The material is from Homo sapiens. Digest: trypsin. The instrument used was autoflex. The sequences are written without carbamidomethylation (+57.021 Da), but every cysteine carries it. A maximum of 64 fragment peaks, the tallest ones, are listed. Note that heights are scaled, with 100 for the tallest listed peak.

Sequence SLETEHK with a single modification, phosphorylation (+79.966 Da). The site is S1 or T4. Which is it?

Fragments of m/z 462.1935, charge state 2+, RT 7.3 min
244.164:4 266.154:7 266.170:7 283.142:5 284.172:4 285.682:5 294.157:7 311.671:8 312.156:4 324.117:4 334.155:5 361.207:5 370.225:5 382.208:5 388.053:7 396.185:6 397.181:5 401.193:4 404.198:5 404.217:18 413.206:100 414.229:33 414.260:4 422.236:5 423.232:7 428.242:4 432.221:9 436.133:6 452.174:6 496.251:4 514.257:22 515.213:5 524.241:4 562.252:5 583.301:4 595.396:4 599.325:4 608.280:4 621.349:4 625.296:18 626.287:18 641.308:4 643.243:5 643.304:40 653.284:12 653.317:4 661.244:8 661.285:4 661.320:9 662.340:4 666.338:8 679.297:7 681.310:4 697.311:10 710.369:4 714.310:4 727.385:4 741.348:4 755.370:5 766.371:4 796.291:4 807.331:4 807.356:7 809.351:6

Site: S1. Peptide: S(ph)LETEHK. The ion evidence from y4 at 514.257 and y5 at 643.304 matches a modified S1 and not a modification on T4.

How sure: 99%
Fragment assignments: 284.172 y2 | 312.156 b3-H3PO4 | 396.185 y3-NH3 | 413.206 y3 | 496.251 y4-H2O | 514.257 y4 | 625.296 y5-H2O | 626.287 y5-NH3 | 643.304 y5 | 679.297 b6-H3PO4